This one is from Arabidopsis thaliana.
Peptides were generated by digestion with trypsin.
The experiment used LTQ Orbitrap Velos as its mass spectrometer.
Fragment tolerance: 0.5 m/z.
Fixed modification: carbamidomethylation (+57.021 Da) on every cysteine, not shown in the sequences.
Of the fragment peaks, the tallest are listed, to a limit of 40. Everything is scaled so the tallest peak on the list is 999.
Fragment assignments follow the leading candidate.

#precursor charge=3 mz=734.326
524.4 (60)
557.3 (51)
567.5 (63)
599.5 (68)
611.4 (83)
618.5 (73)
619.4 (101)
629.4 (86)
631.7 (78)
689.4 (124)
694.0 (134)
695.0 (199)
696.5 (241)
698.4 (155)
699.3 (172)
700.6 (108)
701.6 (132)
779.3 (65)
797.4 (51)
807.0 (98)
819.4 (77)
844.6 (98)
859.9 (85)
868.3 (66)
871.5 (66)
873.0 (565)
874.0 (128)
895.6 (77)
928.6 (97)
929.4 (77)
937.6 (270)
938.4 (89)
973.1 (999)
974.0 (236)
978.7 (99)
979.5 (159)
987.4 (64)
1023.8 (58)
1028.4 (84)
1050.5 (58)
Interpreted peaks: y9+ 987.4, y16++ 844.6, y17++ +G 873.0, y18++ +E 937.6, y19++ +A 973.1, y20++ +T 1023.8, b19++ 978.7
Rank 1: (+42.01)-LTAEGGETGAVWDDGSHDDVK (likely, 80%); alternatively other (long shot, 20%)
Precursor neutral mass: 2199.956 Da